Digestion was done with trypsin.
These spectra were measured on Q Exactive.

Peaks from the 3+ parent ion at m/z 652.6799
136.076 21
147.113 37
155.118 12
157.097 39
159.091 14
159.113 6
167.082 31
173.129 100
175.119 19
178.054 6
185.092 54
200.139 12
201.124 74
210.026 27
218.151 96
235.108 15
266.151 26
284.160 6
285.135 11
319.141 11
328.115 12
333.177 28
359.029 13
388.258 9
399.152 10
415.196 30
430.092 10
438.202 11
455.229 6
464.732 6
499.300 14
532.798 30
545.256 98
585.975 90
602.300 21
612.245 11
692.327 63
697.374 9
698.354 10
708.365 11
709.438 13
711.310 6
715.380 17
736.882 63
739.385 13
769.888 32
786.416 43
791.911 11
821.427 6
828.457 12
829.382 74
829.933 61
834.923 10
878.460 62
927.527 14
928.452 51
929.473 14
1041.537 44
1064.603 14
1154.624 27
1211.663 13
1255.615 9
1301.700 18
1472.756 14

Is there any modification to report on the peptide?
No modifications to list.

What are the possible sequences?
VTPSVGNFLLVHFPDDAK
Conf.: 99%

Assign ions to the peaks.
147.113 y1+; 157.097 internal VG; 167.082 internal PS-H2O; 173.129 a2+; 185.092 internal PS; 200.139 y2-H2O+; 201.124 b2+; 218.151 y2+; 266.151 internal PSV-H2O; 284.160 internal PSV; 285.135 internal HF; 319.141 internal GNF; 328.115 internal PDD; 333.177 y3+; 399.152 internal PDDA; 415.196 y7++; 455.229 internal PSVGN; 464.732 y8++; 545.256 y5+; 585.975 y16+++; 692.327 y6+; 708.365 y12++; 736.882 y13++; 786.416 y14++; 821.427 y15-NH3++; 829.382 y7+; 829.933 y15++; 878.460 y16++; 928.452 y8+; 1041.537 y9+; 1154.624 y10+; 1301.700 y11+; 1472.756 y13+